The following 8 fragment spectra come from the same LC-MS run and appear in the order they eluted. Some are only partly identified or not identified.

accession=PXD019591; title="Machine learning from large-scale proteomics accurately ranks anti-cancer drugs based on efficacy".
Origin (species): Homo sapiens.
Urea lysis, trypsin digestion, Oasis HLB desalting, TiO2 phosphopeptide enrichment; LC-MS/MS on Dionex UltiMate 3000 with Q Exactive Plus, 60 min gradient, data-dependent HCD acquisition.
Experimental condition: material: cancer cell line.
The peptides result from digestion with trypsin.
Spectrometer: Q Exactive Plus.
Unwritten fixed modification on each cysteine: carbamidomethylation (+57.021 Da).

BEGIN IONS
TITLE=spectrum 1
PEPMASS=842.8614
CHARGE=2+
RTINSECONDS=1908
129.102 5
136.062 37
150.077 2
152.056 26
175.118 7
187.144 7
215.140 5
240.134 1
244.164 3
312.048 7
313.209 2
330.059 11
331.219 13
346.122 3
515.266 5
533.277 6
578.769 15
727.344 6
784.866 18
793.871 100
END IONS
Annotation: {"y1": 175.118, "a2": 187.144, "b2": 215.140, "y2-H2O": 313.209, "y2": 331.219, "int(TDE)": 346.122, "y4-H2O": 515.266, "y4": 533.277, "y10-H3PO4++": 578.769, "y6-H2O": 727.344, "parent-H3PO4++": 793.871}
Top hit: TLTDEVNS[Phospho]PDSDRR (prob. 65%) / TLTDEVNSPDS[Phospho]DRR (prob. 20%)
These differ only in where the modification sits.

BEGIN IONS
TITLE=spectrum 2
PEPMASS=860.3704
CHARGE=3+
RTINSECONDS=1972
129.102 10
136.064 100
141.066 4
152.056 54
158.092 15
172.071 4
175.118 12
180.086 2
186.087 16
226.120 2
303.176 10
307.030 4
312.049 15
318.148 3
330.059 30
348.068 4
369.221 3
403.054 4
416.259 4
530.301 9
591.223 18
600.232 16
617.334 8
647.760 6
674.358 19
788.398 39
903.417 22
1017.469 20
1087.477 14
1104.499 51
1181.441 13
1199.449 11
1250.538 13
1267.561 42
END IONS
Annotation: {"a2": 158.092, "int(NG)": 172.071, "y1": 175.118, "b2": 186.087, "y2": 303.176, "y3": 416.259, "y4": 530.301, "b11-H2O++": 591.223, "b11++": 600.232, "y5": 617.334, "b12-H2O++": 647.760, "y6": 674.358, "y7": 788.398, "y8": 903.417, "y9": 1017.469, "y10-NH3": 1087.477, "y10": 1104.499, "b11-H2O": 1181.441, "b11": 1199.449, "y11-NH3": 1250.538, "y11": 1267.561}
Top hit: NASEDNHSENTLYSNDNGSNLQR (prob. 99%)
Modifications: none; Cleavages seen: 13 of 22

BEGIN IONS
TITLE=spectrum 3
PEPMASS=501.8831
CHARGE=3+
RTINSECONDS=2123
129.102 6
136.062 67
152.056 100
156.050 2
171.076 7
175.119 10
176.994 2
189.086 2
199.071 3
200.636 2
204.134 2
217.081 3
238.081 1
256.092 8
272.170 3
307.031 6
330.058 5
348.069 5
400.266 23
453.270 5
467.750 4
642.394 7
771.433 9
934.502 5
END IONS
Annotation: {"y1": 175.119, "b2-H3PO4": 199.071, "y3++": 200.636, "b3-H3PO4": 256.092, "y3": 400.266, "y7++": 467.750, "y5": 642.394, "y6": 771.433, "y7": 934.502}
Top hit: S[Phospho]EGSEYEEIPKR (prob. 65%) / SEGS[Phospho]EYEEIPKR (prob. 20%) / SEGS[Phospho]EYEELPKR (prob. 10%)

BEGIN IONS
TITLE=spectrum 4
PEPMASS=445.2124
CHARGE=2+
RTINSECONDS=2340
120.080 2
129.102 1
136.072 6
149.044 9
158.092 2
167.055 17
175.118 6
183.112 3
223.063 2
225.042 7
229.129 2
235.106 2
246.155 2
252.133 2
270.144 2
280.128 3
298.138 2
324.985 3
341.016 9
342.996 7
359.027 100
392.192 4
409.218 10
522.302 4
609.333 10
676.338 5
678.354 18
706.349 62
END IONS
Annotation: {"y1-NH3": 158.092, "y1": 175.118, "b2-H3PO4": 183.112, "y2-NH3": 229.129, "y2": 246.155, "b3-H3PO4": 270.144, "y3-NH3": 392.192, "y3": 409.218, "y4": 522.302, "y5": 609.333, "y6-H3PO4": 678.354}
Top hit: IS[Phospho]SIYAR (prob. 99%)
Modifications: phosphorylation on S2; Cleavages seen: 5 of 6

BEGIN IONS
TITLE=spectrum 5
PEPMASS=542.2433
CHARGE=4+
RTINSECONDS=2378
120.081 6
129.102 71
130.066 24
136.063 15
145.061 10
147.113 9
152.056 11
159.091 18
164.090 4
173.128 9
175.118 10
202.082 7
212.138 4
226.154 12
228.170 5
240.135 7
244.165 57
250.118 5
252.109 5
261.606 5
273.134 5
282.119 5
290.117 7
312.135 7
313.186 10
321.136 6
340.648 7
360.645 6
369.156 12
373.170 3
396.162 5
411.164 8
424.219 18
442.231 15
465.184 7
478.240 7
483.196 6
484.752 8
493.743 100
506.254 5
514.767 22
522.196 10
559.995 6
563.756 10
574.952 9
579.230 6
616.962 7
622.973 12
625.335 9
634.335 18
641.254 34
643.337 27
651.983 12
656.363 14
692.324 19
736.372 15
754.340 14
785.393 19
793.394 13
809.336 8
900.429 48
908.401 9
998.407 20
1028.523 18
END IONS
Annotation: {"y1-H2O": 129.102, "int(GS)": 145.061, "y1": 147.113, "immonium W": 159.091, "b3": 202.082, "y2-H2O": 226.154, "int(VK)": 228.170, "y2": 244.165, "int(HN)": 252.109, "int(GSH)": 282.119, "b7-H2O++": 290.117, "y3-H3PO4": 313.186, "y6-NH3++": 369.156, "int(KDE)": 373.170, "int(GSHN)": 396.162, "y3": 411.164, "y4-H3PO4": 442.231, "b6-H2O": 465.184, "b6": 483.196, "y9-H3PO4++": 514.767, "y4-H2O": 522.196, "y9++": 563.756, "b7-H2O": 579.230, "y5": 641.254, "y12-H3PO4++": 643.337, "y6-H3PO4": 656.363, "y12++": 692.324, "y13-H3PO4++": 736.372, "y6": 754.340, "y14-H3PO4++": 793.394, "y8-H3PO4": 900.429, "y8": 998.407, "y9-H3PO4": 1028.523}
Top hit: GGSGSHNWGTVKDELTES[Phospho]PK (prob. 99%)
Modifications: phosphorylation on S18; Cleavages seen: 10 of 19

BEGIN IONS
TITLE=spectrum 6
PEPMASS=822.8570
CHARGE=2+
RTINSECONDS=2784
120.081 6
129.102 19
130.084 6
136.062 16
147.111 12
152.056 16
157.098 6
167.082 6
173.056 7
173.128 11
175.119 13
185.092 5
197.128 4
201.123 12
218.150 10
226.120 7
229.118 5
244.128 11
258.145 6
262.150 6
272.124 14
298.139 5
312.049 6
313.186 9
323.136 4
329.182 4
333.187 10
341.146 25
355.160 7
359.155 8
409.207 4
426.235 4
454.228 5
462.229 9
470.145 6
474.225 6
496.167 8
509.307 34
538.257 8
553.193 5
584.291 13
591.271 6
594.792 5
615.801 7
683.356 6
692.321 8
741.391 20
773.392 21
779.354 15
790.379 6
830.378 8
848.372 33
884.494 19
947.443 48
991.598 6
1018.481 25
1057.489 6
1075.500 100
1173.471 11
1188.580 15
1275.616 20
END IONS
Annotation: {"int(GV-CO)": 129.102, "int(GV)": 157.098, "b2": 173.056, "int(SL-CO)": 173.128, "y1": 175.119, "int(SL)": 201.123, "a3": 244.128, "int(SLG)": 258.145, "y2": 262.150, "b3": 272.124, "int(SLGA)": 329.182, "y3": 333.187, "b4-H2O": 341.146, "b4": 359.155, "b5-H2O": 454.228, "y4": 462.229, "y9-H3PO4++": 474.225, "y11-H3PO4++": 538.257, "y5": 591.271, "y12-H3PO4++": 594.792, "y6": 692.321, "y7": 779.354, "y8-H3PO4": 848.372, "y9-H3PO4": 947.443, "y10-H3PO4": 1018.481, "y11-H3PO4": 1075.500, "y11": 1173.471, "y12-H3PO4": 1188.580, "y13-H3PO4": 1275.616}
Top hit: DGVSLGAVS[Phospho]STEEASR (prob. 98%)
Modifications: phosphorylation on S9; Cleavages seen: 11 of 15

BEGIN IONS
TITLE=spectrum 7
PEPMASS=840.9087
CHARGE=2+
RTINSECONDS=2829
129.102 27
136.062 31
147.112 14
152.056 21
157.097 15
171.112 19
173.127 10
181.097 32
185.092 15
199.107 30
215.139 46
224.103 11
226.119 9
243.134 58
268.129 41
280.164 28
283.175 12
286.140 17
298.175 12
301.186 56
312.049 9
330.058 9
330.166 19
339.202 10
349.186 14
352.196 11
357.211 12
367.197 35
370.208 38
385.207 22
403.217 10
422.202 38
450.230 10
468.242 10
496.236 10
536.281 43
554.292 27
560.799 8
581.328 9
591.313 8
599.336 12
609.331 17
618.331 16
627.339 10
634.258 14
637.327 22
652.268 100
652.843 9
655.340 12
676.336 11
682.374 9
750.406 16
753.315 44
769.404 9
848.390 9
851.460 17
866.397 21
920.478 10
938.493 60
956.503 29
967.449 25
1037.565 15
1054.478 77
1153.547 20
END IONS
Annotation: {"y1-H2O": 129.102, "y1": 147.112, "int(SP-CO)": 157.097, "int(PT-CO)": 171.112, "int(PT-H2O)": 181.097, "int(SP)": 185.092, "int(PT)": 199.107, "a2": 215.139, "b2": 243.134, "int(SPT-H2O)": 268.129, "int(PTV-H2O)": 280.164, "y3-H2O": 283.175, "int(SPT)": 286.140, "int(PTV)": 298.175, "y3": 301.186, "b3": 330.166, "y4-H3PO4": 370.208, "int(SPTV)": 385.207, "int(STLT)": 403.217, "y6-H3PO4": 554.292, "a6": 599.336, "b6": 627.339, "y6-H2O": 634.258, "y6": 652.268, "y7-H3PO4": 655.340, "y7": 753.315, "y8-H2O": 848.390, "y8": 866.397, "y10-H3PO4": 956.503, "y9": 967.449, "y10": 1054.478, "y11": 1153.547}
Top hit: LESPTVSTLTPSS[Phospho]PGK (prob. 98%)
Modifications: phosphorylation on S13; Cleavages seen: 10 of 15

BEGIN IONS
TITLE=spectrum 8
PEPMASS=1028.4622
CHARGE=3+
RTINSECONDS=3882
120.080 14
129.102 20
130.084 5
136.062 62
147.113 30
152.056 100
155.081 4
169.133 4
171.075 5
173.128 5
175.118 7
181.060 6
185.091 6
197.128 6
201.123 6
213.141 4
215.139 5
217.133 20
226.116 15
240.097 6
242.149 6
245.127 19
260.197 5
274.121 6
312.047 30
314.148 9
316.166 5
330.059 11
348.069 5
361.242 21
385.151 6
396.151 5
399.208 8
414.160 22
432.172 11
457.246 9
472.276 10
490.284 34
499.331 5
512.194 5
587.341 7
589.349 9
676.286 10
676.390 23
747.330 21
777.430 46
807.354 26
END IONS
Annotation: {"immonium F": 120.080, "y1-H2O": 129.102, "y1-NH3": 130.084, "y1": 147.113, "y2": 260.197, "int(PFA)": 316.166, "y3": 361.242, "b4-H2O": 414.160, "b4": 432.172, "y4-H2O": 472.276, "y4": 490.284, "b5-NH3": 512.194, "y5": 589.349, "b6": 676.286, "y6": 676.390, "b7": 747.330, "y7": 777.430}
Top hit: QSTDPFATSSTDPFSAANNS[Phospho]SITSVETLK (prob. 40%) / QSTDPFATSSTDPFSAANNSS[Phospho]ITSVETLK (prob. 30%) / QSTDPFATSSTDPFS[Phospho]AANNSSITSVETLK (prob. 5%)
These differ only in where the modification sits.